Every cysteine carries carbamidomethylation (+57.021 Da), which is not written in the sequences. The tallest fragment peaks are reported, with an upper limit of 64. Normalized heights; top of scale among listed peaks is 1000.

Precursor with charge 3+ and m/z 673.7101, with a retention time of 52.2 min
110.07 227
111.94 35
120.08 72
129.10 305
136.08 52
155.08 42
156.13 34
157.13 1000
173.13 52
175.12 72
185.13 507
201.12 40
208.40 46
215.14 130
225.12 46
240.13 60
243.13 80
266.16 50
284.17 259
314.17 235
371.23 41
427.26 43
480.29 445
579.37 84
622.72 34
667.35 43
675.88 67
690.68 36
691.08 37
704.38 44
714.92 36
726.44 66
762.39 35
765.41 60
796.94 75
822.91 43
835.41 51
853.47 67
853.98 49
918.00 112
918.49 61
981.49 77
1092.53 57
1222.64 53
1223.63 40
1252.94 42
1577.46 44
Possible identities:
1) AIELLEKLQESGEVPVHK - 99%
Formula: C90H151N23O29 | Theoretical neutral mass: 2018.1048 Da | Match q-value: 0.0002 | From protein: Protein lin-7 homolog A (LIN7A, O14910) | Position in protein: 32-49 | Taxon: Homo sapiens
Annotated peaks:
imm(H): 110.07
y1-H2O+: 129.10
a2+: 157.13
b2+: 185.13
int. IE-CO: 215.14
int. IE-H2O: 225.12
int. IE: 243.13
y2-H2O+: 266.16
y2+: 284.17
b3+: 314.17
int. LEK: 371.23
b4+: 427.26
y4+: 480.29
y5+: 579.37
y12-NH3++: 667.35
y12++: 675.88
y7+: 765.41
y14++: 796.94
y15++: 853.47
y16++: 918.00
y9+: 981.49
y10-NH3+: 1092.53
y11+: 1222.64

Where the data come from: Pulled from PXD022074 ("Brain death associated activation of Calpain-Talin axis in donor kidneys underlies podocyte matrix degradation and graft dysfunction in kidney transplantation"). The sample was taken from Homo sapiens. Sample conditions: run type: fraction series; material: kidney cortex biopsy, pooled; fraction: gel slice 19. Digestion was done with trypsin. Mass spectrometer used: Q Exactive HF.